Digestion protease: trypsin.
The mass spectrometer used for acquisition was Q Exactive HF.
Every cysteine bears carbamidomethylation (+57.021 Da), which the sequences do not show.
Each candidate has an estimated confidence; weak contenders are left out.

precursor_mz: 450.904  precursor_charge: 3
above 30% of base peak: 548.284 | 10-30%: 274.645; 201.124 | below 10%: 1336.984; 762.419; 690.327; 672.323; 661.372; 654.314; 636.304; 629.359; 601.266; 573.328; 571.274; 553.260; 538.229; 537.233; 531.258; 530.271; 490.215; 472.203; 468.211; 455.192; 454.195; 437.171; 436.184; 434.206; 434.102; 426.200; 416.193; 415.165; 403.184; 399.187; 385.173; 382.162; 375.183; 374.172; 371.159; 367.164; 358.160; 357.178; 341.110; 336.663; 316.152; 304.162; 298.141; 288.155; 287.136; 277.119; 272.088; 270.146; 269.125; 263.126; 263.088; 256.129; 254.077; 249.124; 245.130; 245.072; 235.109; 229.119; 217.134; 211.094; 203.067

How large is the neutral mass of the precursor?
In daltons, 1349.690, from (m/z − 1.00728) × 3.

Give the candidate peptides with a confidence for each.
SLDSSVTIPFER - 99%

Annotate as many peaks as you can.
201.124 b2
203.067 internal DS
217.134 internal PF-CO
229.119 internal LD
245.130 internal PF
249.124 internal FE-CO
274.645 y4++
277.119 internal FE
287.136 y2-NH3
288.155 a3
298.141 b3-H2O
304.162 y2
316.152 b3
374.172 internal PFE
385.173 b4-H2O
403.184 b4
434.206 y3-NH3
472.203 b5-H2O
490.215 b5
530.271 y4-H2O
531.258 y4-NH3
548.284 y4
571.274 b6-H2O
661.372 y5
672.323 b7-H2O
690.327 b7
762.419 y6

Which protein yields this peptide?
tyrosinase (Q964D5), residues 546 to 557; it is shared, with other genes numbering 1.

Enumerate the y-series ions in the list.
y2, y4, y5 and y6.

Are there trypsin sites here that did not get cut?
None.

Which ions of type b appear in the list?
b2, b3, b4, b5 and b7.